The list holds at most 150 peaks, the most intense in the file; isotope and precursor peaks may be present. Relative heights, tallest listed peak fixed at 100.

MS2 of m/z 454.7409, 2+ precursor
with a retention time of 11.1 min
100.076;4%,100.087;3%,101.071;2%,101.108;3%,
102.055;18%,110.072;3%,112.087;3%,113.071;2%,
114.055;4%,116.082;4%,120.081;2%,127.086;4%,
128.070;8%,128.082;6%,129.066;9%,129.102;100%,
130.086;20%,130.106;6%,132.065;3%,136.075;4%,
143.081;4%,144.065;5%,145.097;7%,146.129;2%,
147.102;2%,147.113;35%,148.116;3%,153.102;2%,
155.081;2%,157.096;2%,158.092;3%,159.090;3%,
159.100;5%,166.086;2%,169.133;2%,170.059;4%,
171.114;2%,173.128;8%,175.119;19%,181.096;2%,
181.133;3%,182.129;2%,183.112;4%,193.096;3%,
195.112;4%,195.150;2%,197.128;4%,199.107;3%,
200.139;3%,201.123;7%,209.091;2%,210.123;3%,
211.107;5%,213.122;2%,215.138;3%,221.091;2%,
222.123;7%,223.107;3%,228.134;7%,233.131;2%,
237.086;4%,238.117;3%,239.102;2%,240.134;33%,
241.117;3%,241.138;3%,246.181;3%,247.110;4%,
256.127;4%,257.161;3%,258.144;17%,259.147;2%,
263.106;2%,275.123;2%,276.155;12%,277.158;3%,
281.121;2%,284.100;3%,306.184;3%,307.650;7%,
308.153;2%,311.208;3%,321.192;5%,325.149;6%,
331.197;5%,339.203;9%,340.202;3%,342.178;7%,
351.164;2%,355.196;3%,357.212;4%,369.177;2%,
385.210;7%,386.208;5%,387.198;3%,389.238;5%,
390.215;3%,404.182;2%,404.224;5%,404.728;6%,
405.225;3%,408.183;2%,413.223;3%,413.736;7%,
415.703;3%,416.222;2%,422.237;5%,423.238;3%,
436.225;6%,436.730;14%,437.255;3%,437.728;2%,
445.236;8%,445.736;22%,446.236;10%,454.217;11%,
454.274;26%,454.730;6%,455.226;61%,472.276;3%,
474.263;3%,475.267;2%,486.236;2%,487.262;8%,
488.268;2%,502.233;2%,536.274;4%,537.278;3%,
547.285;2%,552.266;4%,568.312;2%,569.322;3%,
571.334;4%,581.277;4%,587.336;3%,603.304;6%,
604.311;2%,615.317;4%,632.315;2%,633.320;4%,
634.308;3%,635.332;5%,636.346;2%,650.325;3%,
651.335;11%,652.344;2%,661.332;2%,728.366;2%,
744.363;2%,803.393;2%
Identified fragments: 147.113 y1 +K, 276.155 y2 +E, 389.238 y3 +I, 552.266 y4 +M[Dioxidation], 651.335 y5 +V, 390.215 y6^2+ +K, 258.144 b2 +EK, 357.212 b3 +V, 633.320 b5 +M[Dioxidation]I, 129.102 y1-18, 130.086 y1-17, 634.308 y5-17, 240.134 b2-18, 241.117 b2-17, 339.203 b3-18, 502.233 b4-18, 615.317 b5-18, 744.363 b6-18, 102.055 a1, 445.736 precursor-18^2+, 101.108 Imm-K, 130.106 y1-18 iso1, 148.116 y1 iso1, 241.138 b2-18 iso1, 259.147 b2 iso1, 277.158 y2 iso1, 446.236 precursor-18^2+ iso1, 652.344 y5 iso1
Top hit: EKVM[Dioxidation]IEK
Posterior probability: 0.90
Chemical formula: C38H69N9O14S
Monoisotopic mass: 907.4685 Da
Observed mass: 907.467 Da

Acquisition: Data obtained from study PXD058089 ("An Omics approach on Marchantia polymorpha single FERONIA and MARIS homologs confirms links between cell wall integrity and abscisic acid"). The material is from Marchantia polymorpha. Sample details: run type: fraction series; material: thallus with rhizoids; pooled conditions: Tak-1, Tak-2, Mpfer-1, Mpmri-1; extract: strong cation exchange fractionation; fraction: SCX fraction 7. Proteolysis: trypsin. Fragmentation: HCD; instrument: Q Exactive Plus.